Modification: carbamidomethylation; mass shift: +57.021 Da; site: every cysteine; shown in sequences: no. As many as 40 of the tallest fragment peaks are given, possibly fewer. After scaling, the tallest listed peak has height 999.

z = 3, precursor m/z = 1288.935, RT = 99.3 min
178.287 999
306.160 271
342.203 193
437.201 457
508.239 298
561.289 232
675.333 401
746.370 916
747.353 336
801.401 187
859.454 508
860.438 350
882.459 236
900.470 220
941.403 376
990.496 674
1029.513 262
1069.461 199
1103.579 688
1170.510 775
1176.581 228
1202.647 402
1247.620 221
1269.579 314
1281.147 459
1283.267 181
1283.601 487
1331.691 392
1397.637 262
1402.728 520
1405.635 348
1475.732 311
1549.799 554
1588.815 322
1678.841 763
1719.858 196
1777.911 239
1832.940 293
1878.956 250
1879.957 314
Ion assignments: {"306.160": "y2", "437.201": "y3", "508.239": "y4", "941.403": "y8", "1069.461": "y9", "1170.510": "y10", "1269.579": "y11", "1397.637": "y13", "747.353": "b7", "860.438": "b8", "1405.635": "b13", "1283.267": "precursor-NH3+++", "342.203": "int(LLD)", "1283.601": "precursor-NH3+++ 13C"}
Call: SGMNPFLLDSEDVFIDLLTDSGTGAVTQSM[Oxidation]QAAMMR
Probability correct: 90%
Other candidates: none
Modified residues: oxidation on M30
Elemental formula: C163H262N42O58S4
Cleavages seen: 11 of 35
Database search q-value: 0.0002
Protein: Tryptophanase (tnaA, Q8XB34)
Protein positions: 34-69
Protein's organism: Escherichia coli
Measured neutral mass: 3863.783 Da

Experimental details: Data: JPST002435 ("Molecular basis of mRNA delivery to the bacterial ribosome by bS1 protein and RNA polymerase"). The sample was taken from Escherichia coli. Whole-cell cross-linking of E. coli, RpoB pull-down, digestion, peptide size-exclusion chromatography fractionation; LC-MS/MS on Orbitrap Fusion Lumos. Experimental condition: fraction: peptide SEC fraction 6. Peptides were generated by digestion with trypsin. The mass spectrometer used was Orbitrap Fusion Lumos, with HCD as the fragmentation method.